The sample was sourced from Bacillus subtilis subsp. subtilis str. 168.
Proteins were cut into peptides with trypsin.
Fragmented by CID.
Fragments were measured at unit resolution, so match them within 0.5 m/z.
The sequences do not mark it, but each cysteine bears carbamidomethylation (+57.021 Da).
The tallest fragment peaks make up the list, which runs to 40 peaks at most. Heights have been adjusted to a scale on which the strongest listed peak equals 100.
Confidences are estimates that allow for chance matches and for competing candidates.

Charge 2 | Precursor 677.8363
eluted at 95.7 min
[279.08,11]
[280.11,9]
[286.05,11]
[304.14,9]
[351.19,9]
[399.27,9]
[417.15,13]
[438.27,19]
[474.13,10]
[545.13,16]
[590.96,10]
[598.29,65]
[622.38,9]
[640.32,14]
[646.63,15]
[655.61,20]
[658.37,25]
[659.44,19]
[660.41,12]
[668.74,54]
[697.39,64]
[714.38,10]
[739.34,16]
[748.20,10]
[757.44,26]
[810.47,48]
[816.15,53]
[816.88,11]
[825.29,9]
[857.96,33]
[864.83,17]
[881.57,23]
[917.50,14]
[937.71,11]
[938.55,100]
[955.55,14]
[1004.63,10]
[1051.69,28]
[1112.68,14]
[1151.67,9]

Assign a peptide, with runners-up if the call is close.
SSEIGALVCSFGK
Estimated confidence: high, 99%

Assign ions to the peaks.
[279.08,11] [none]
[280.11,9] [none]
[286.05,11] [b3-H2O]
[304.14,9] [b3]
[351.19,9] [y3]
[399.27,9] [b4-H2O]
[417.15,13] [b4]
[438.27,19] [y4]
[474.13,10] [b5]
[545.13,16] [none]
[590.96,10] [y11++]
[598.29,65] [y5]
[622.38,9] [none]
[640.32,14] [b7-H2O]
[646.63,15] [none]
[655.61,20] [none]
[658.37,25] [b7]
[659.44,19] [none]
[660.41,12] [none]
[668.74,54] [precursor-H2O++]
[697.39,64] [y6]
[714.38,10] [none]
[739.34,16] [b8-H2O]
[748.20,10] [none]
[757.44,26] [b8]
[810.47,48] [y7]
[816.15,53] [none]
[816.88,11] [none]
[825.29,9] [none]
[857.96,33] [none]
[864.83,17] [none]
[881.57,23] [y8]
[917.50,14] [b9]
[937.71,11] [none]
[938.55,100] [y9]
[955.55,14] [none]
[1004.63,10] [b10]
[1051.69,28] [y10]
[1112.68,14] [none]
[1151.67,9] [b11]

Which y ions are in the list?
y3, y4, y5, y6, y7, y8, y9, y10 and y11.

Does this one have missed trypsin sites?
No site was missed.